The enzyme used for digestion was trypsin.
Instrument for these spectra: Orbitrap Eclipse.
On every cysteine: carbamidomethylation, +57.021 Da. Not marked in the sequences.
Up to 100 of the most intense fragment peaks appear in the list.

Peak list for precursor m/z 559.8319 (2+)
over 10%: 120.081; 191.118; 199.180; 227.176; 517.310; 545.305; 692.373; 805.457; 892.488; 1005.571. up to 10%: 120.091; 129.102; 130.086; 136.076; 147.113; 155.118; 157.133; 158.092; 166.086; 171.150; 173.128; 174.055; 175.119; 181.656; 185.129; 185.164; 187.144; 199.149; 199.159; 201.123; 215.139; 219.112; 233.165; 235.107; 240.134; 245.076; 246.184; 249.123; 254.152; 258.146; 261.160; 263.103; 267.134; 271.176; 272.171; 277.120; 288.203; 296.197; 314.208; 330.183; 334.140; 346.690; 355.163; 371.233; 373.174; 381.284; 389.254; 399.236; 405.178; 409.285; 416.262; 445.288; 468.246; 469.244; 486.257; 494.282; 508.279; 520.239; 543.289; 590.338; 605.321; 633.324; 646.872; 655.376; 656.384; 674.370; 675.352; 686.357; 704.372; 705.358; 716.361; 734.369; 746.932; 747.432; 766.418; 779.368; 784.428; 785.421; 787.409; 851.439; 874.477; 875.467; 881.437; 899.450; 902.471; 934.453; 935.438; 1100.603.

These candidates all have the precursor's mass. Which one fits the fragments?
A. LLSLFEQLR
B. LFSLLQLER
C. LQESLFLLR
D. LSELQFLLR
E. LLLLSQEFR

Best fit: A
Ion matches (b and y): 11 for A, 4 for B, 3 for C, 4 for D and 4 for E.

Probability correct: 99%
Fragment matches: {"120.081": "immonium F", "158.092": "y(1)-NH3", "173.128": "internal LS-CO", "175.119": "y(1)", "199.180": "a(2)", "201.123": "internal LS", "227.176": "b(2)", "233.165": "internal LF-CO", "249.123": "internal FE-CO", "261.160": "internal LF", "271.176": "y(2)-NH3", "277.120": "internal FE", "288.203": "y(2)", "296.197": "b(3)-H2O", "314.208": "b(3)", "346.690": "y(5)^2", "399.236": "y(3)-NH3", "405.178": "internal FEQ", "409.285": "b(4)-H2O", "416.262": "y(3)", "494.282": "y(8)-H2O^2", "545.305": "y(4)", "675.352": "y(5)-NH3", "692.373": "y(5)", "805.457": "y(6)", "874.477": "y(7)-H2O", "875.467": "y(7)-NH3", "892.488": "y(7)", "1005.571": "y(8)"}